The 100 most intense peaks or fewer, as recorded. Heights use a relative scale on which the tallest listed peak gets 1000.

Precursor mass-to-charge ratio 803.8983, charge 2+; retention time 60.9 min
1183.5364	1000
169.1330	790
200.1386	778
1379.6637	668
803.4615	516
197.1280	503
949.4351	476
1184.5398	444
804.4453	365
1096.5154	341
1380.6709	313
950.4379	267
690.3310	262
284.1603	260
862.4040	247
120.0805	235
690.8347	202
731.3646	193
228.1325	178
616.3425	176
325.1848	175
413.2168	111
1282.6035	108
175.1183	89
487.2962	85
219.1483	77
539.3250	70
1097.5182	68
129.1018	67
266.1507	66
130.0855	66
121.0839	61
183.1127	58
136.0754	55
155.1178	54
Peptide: NLPVSFSMDEIQAR
Probability correct: 99%
Not ruled out: nothing close
Modified residues: none
Mass error: -0.0 ppm
Matched intensity: 80%
Bond coverage: 9 of 13
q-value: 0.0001
Protein match: Trafficking protein particle complex II-specific subunit 130 (TRS130, Q03660)
Precursor neutral mass: 1605.782 Da
Order not fixed by the main ion series: N1-L2, S5-F6, I11-A13
Annotation: immonium F 120.0805, immonium F isotope 121.0839, int PV-CO 169.1330, y1 175.1183, int PV 197.1280, a2 200.1386, b2 228.1325, int PVS-H2O 266.1507, int PVS 284.1603, b3 325.1848, y4 487.2962, y5 616.3425, y12 2+ 690.3310, y12 2+ isotope 690.8347, y6 731.3646, y7 862.4040, y8 949.4351, y8 isotope 950.4379, y10 1183.5364, y10 isotope 1184.5398, y11 1282.6035, y12 1379.6637, y12 isotope 1380.6709

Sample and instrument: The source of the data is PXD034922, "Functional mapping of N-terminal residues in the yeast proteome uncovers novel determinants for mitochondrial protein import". Organism of origin: Saccharomyces cerevisiae. Conditions of this sample: strain: BY4741; material: cells; genotype: NAT3-protein A tagged; treatment: bait Nat3p (NatB); extract: IgG affinity purification of translating ribosomes (sel-TRAP). enzyme=trypsin. MS/MS on Q Exactive, fragmentation by HCD.